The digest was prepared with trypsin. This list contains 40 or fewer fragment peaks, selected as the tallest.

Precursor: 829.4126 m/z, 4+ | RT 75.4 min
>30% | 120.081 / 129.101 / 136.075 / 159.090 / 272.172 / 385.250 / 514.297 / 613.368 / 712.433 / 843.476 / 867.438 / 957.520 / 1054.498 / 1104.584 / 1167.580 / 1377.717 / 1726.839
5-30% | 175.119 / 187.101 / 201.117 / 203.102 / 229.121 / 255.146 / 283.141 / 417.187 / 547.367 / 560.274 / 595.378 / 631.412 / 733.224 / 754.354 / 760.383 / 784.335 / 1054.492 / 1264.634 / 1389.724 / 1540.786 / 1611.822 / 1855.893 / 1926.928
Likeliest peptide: DGKPVSAFHDIPLYADEANGIFNMVVEIPR (90%)
Modifications: none
Elemental formula: C150H228N38O45S
Calculated mass: 3313.6441 Da
Explained intensity: 69%
Bonds covered: 17 of 29
Measured neutral mass: 3313.621 Da
Order not shown by the fragments: D1-D10, N19-I21, E27-I28
Fragment annotation: Imm-F 120.081, y5 613.368, b11 1167.580, y9 1104.584, Imm-Y 136.075, y6 712.433, b13 1377.717, y8 957.520, y4 514.297, b16 1726.839, y7 843.476, y2 272.172, b10 1054.498, b17 1855.893, b14 1540.786, b12 1264.634, internal PLYAD 560.274, b15 1611.822, b18 1926.928, y1 175.119, y2-NH3 255.146, b3-H2O 283.141